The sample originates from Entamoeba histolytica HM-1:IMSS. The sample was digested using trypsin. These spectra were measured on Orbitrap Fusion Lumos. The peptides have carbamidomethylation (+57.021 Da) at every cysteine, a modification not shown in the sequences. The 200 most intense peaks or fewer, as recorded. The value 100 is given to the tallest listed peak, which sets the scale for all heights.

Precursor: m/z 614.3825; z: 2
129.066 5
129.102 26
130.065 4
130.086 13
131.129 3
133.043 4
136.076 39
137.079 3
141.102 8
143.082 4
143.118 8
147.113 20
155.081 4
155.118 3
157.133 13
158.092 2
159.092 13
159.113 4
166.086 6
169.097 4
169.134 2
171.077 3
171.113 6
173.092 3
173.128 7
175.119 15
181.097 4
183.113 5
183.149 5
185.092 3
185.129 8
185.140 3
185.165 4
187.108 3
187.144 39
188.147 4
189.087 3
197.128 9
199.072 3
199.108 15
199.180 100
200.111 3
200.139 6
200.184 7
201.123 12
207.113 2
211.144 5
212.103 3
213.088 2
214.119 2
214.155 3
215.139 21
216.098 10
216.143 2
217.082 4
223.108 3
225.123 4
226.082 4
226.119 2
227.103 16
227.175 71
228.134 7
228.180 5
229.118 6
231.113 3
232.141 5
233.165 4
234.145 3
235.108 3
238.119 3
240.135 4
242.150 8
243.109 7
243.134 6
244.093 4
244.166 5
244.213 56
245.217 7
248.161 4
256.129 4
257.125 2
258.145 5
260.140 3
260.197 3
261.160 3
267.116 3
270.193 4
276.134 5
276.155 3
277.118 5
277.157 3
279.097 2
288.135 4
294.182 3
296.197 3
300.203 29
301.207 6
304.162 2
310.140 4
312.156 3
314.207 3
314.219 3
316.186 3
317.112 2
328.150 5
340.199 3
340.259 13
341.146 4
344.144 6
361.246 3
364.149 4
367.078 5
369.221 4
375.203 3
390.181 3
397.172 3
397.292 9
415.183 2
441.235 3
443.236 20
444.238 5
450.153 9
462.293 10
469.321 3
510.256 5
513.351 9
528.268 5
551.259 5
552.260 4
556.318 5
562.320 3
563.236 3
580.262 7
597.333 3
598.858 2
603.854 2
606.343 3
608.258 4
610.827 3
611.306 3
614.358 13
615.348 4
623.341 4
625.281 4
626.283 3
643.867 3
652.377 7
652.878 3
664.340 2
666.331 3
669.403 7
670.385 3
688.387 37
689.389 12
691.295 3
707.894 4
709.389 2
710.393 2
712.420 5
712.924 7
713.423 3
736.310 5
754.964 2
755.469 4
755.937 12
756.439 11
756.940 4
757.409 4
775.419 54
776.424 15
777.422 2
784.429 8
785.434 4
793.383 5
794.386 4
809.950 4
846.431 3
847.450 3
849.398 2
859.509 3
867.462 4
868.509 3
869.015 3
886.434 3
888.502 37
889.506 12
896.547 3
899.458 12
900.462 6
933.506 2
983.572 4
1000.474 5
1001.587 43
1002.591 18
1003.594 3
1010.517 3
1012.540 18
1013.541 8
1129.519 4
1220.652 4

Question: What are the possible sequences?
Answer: LIILSPETLTK, 99%

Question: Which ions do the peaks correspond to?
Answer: 129.102 (y1-H2O), 130.086 (y1-NH3), 147.113 (y1), 199.180 (a2), 200.184 (a2+i), 227.175 (b2), 228.180 (b2+i), 248.161 (y2), 296.197 (int ILS-H2O), 310.140 (int PET-H2O), 314.207 (int ILS), 316.186 (int TLT), 328.150 (int PET), 340.259 (b3), 361.246 (y3), 415.183 (int SPET), 441.235 (int PETL), 462.293 (y4), 688.387 (y6), 689.389 (y6+i), 757.409 (y7-H2O), 775.419 (y7), 776.424 (y7+i), 777.422 (y7+2i), 888.502 (y8), 889.506 (y8+i), 983.572 (y9-H2O), 1001.587 (y9), 1002.591 (y9+i), 1003.594 (y9+2i)

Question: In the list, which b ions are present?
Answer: b2 and b3.

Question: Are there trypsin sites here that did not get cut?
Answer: Zero.